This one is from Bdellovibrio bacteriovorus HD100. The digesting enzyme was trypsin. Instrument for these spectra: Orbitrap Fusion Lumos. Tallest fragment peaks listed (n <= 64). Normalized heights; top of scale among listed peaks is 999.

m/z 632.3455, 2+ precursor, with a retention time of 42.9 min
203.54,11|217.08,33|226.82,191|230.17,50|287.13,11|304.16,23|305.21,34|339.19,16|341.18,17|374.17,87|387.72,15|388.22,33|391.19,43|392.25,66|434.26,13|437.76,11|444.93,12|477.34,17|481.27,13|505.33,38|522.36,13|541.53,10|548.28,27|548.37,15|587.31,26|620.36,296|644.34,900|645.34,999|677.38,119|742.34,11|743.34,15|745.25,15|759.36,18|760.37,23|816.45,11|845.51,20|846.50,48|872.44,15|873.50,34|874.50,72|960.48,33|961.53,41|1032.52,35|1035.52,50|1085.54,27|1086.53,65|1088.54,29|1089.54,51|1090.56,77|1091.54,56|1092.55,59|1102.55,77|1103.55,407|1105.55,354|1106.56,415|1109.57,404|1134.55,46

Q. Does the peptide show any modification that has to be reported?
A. Yes, report a TMTpro tag on the N-terminus.

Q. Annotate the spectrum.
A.
ion	m/z
y_2 +ER	304.16
y_3 +S	391.19
y_5 +PV	587.31
y_6 +G	644.34
y_7 +D	759.36
y_8 +L	872.44
b_1 +(tmtpro)-S	392.25
b_2 +L	505.33
b_3 +D	620.36
b_4 +G	677.38
b_6 +PV	873.50
y_2-NH3	287.13
y_3-NH3	374.17
y_7-NH3	742.34
a_2	477.34
a_6	845.51
int(GPVS)	341.18
cleaved tag	305.21

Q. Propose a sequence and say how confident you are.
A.
1. (tmtpro)-SLDGPVSER - very strong, 99%

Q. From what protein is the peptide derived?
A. Gamma-glutamylcyclotransferase (Bd1350, Q6MNB0), residues 139 to 147.

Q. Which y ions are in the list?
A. y2, y3, y5, y6, y7 and y8.